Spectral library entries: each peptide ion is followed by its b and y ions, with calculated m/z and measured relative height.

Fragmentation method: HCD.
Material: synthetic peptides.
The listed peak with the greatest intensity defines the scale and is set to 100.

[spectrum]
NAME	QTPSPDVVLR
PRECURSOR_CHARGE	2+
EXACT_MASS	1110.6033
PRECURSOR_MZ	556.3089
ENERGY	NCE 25
| ProductMz | Height [%] | Annotation |
| :--- | :--- | :--- |
| 175.119 | 5.52 | y1 |
| 230.114 | 32.57 | b2 |
| 288.203 | 3.76 | y2 |
| 327.166 | 1.21 | b3 |
| 349.713 | 17.32 | y6++ |
| 387.271 | 6.65 | y3 |
| 393.229 | 0.78 | y7++ |
| 414.198 | 0.86 | b4 |
| 441.756 | 77.69 | y8++ |
| 486.340 | 4.19 | y4 |
| 492.280 | 4.93 | y9++ |
| 601.367 | 2.60 | y5 |
| 698.420 | 38.48 | y6 |
| 785.452 | 7.27 | y7 |
| 882.504 | 100.00 | y8 |
| 983.552 | 0.69 | y9 |

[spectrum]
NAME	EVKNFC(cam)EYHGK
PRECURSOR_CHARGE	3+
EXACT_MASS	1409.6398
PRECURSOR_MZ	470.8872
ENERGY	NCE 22
| ProductMz | Height [%] | Annotation |
| :--- | :--- | :--- |
| 147.113 | 4.11 | y1 |
| 171.100 | 3.38 | y3++ |
| 204.134 | 25.81 | y2 |
| 229.118 | 8.47 | b2 |
| 252.632 | 14.64 | y4++ |
| 317.153 | 4.29 | y5++ |
| 341.193 | 23.25 | y3 |
| 397.169 | 24.15 | y6++ |
| 470.703 | 20.12 | y7++ |
| 504.257 | 46.44 | y4 |
| 527.724 | 20.48 | y8++ |
| 591.772 | 100.00 | y9++ |
| 604.264 | 3.43 | b9++ |
| 618.325 | 9.38 | b5 |
| 632.774 | 23.90 | b10++ |
| 633.299 | 75.24 | y5 |
| 641.306 | 13.50 | y10++ |
| 778.355 | 2.05 | b6 |
| 793.330 | 18.40 | y6 |
| 940.398 | 3.05 | y7 |
| 1054.441 | 2.54 | y8 |

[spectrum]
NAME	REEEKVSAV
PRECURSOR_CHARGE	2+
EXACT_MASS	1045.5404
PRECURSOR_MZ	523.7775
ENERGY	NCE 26
| ProductMz | Height [%] | Annotation |
| :--- | :--- | :--- |
| 189.123 | 19.08 | y2 |
| 276.155 | 25.27 | y3 |
| 386.203 | 37.60 | b6++ |
| 415.194 | 15.65 | b3 |
| 429.719 | 38.72 | b7++ |
| 465.238 | 100.00 | b8++ |
| 544.236 | 33.15 | b4 |
| 672.331 | 31.01 | b5 |
| 771.400 | 76.27 | b6 |

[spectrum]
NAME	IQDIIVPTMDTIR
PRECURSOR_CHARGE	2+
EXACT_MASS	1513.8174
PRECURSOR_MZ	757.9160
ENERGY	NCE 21
| ProductMz | Height [%] | Annotation |
| :--- | :--- | :--- |
| 175.119 | 1.51 | y1 |
| 242.150 | 23.85 | b2 |
| 357.177 | 23.82 | b3 |
| 389.251 | 0.83 | y3 |
| 470.261 | 33.79 | b4 |
| 504.278 | 0.88 | y4 |
| 583.345 | 25.29 | b5 |
| 635.318 | 2.03 | y5 |
| 682.413 | 32.74 | b6 |
| 701.374 | 3.46 | y12++ |
| 736.366 | 2.04 | y6 |
| 779.466 | 0.75 | b7 |
| 833.419 | 100.00 | y7 |
| 932.487 | 51.17 | y8 |
| 1045.571 | 45.29 | y9 |
| 1158.655 | 6.17 | y10 |
| 1273.682 | 28.30 | y11 |

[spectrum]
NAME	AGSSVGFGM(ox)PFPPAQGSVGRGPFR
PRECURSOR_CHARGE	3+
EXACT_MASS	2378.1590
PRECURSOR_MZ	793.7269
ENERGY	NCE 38
| ProductMz | Height [%] | Annotation |
| :--- | :--- | :--- |
| 129.066 | 12.29 | b2 |
| 175.119 | 16.78 | y1 |
| 210.124 | 2.66 | y3++ |
| 216.098 | 7.40 | b3 |
| 303.130 | 5.26 | b4 |
| 394.730 | 1.55 | y7++ |
| 419.240 | 2.00 | y3 |
| 459.220 | 1.67 | b6 |
| 466.757 | 1.94 | y9++ |
| 476.262 | 10.39 | y4 |
| 530.786 | 2.43 | y10++ |
| 566.305 | 3.64 | y11++ |
| 614.831 | 18.32 | y12++ |
| 663.357 | 100.00 | y13++ |
| 736.891 | 7.95 | y14++ |
| 785.418 | 68.12 | y15++ |
| 887.446 | 3.95 | y17++ |
| 932.506 | 3.05 | y9 |
| 960.981 | 1.77 | y18++ |
| 989.491 | 6.20 | y19++ |
| 1228.655 | 6.16 | y12 |
| 1325.707 | 8.62 | y13 |

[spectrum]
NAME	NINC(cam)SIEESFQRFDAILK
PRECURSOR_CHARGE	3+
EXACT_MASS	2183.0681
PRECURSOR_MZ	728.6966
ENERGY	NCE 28
| ProductMz | Height [%] | Annotation |
| :--- | :--- | :--- |
| 147.113 | 3.92 | y1 |
| 228.134 | 21.59 | b2 |
| 260.197 | 6.45 | y2 |
| 342.177 | 3.05 | b3 |
| 373.281 | 1.04 | y3 |
| 444.318 | 5.37 | y4 |
| 502.208 | 2.25 | b4 |
| 559.345 | 0.33 | y5 |
| 612.840 | 3.39 | y10++ |
| 677.362 | 4.09 | y11++ |
| 741.883 | 12.51 | y12++ |
| 798.425 | 10.78 | y13++ |
| 841.941 | 24.85 | y14++ |
| 906.404 | 1.08 | b15++ |
| 921.956 | 24.11 | y15++ |
| 978.978 | 100.00 | y16++ |
| 1035.520 | 1.49 | y17++ |
| 1353.716 | 0.52 | y11 |
| 1482.759 | 0.39 | y12 |

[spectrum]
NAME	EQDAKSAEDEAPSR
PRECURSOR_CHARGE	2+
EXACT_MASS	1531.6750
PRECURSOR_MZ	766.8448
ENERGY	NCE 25
| ProductMz | Height [%] | Annotation |
| :--- | :--- | :--- |
| 359.204 | 28.49 | y3 |
| 373.135 | 25.05 | b3 |
| 430.241 | 21.58 | y4 |
| 444.173 | 40.19 | b4 |
| 559.283 | 33.47 | y5 |
| 580.781 | 43.58 | y11++ |
| 638.294 | 46.26 | y12++ |
| 659.299 | 23.12 | b6 |
| 674.310 | 23.32 | y6 |
| 702.323 | 42.41 | y13++ |
| 803.353 | 25.10 | y7 |
| 874.390 | 32.57 | y8 |
| 961.422 | 100.00 | y9 |
| 974.406 | 32.84 | b9 |
| 1103.449 | 30.40 | b10 |
| 1160.554 | 41.21 | y11 |

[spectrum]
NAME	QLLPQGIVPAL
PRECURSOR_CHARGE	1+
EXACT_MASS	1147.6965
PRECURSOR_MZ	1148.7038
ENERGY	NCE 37
| ProductMz | Height [%] | Annotation |
| :--- | :--- | :--- |
| 203.139 | 7.73 | y2 |
| 242.150 | 91.46 | b2 |
| 300.192 | 72.27 | y3 |
| 355.234 | 100.00 | b3 |
| 399.260 | 22.69 | y4 |
| 452.287 | 12.39 | b4 |
| 637.367 | 38.55 | b6 |
| 750.451 | 6.53 | b7 |
| 794.477 | 5.85 | y8 |

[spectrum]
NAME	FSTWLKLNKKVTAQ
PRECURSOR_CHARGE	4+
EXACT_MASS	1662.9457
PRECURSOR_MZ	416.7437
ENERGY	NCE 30
| ProductMz | Height [%] | Annotation |
| :--- | :--- | :--- |
| 147.076 | 100.00 | y1 |
| 218.114 | 13.06 | y2 |
| 235.108 | 45.87 | b2 |
| 443.606 | 11.39 | y11+++ |
| 451.277 | 6.18 | y8++ |
| 477.289 | 10.91 | y12+++ |
| 506.300 | 9.88 | y13+++ |
| 506.633 | 5.03 | b13+++ |
| 515.324 | 18.69 | y9++ |
| 546.325 | 6.60 | y5 |
| 571.866 | 41.06 | y10++ |
| 623.869 | 5.74 | b10++ |
| 664.906 | 61.47 | y11++ |
| 715.430 | 8.01 | y12++ |
| 901.547 | 9.00 | y8 |

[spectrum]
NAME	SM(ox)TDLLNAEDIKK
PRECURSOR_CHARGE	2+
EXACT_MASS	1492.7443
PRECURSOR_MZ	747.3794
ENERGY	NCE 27
| ProductMz | Height [%] | Annotation |
| :--- | :--- | :--- |
| 147.113 | 20.18 | y1 |
| 235.075 | 86.18 | b2 |
| 275.208 | 28.20 | y2 |
| 336.122 | 20.65 | b3 |
| 388.292 | 20.50 | y3 |
| 451.149 | 47.19 | b4 |
| 503.319 | 19.75 | y4 |
| 522.308 | 3.76 | y9++ |
| 564.233 | 27.86 | b5 |
| 579.822 | 3.11 | y10++ |
| 630.346 | 28.69 | y11++ |
| 632.361 | 18.86 | y5 |
| 674.327 | 1.05 | b12++ |
| 677.317 | 17.40 | b6 |
| 703.398 | 40.77 | y6 |
| 703.863 | 12.52 | y12++ |
| 791.360 | 4.39 | b7 |
| 817.441 | 100.00 | y7 |
| 862.398 | 7.11 | b8 |
| 930.525 | 83.25 | y8 |
| 991.440 | 1.63 | b9 |
| 1043.609 | 39.40 | y9 |
| 1106.467 | 6.51 | b10 |
| 1158.636 | 33.76 | y10 |
| 1219.551 | 5.06 | b11 |
| 1259.684 | 81.74 | y11 |
| 1347.646 | 1.61 | b12 |

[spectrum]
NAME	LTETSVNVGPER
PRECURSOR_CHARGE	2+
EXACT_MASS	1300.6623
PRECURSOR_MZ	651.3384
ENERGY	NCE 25
| ProductMz | Height [%] | Annotation |
| :--- | :--- | :--- |
| 175.119 | 20.02 | y1 |
| 215.139 | 50.29 | b2 |
| 344.182 | 8.39 | b3 |
| 401.214 | 25.51 | y3 |
| 445.229 | 25.59 | b4 |
| 458.236 | 100.00 | y4 |
| 532.261 | 7.59 | b5 |
| 544.273 | 16.77 | y10++ |
| 557.304 | 29.64 | y5 |
| 594.796 | 19.68 | y11++ |
| 671.347 | 85.45 | y6 |
| 745.373 | 14.82 | b7 |
| 770.416 | 39.50 | y7 |
| 844.441 | 14.28 | b8 |
| 857.448 | 66.11 | y8 |
| 958.495 | 65.14 | y9 |
| 1087.538 | 66.99 | y10 |
| 1188.585 | 9.01 | y11 |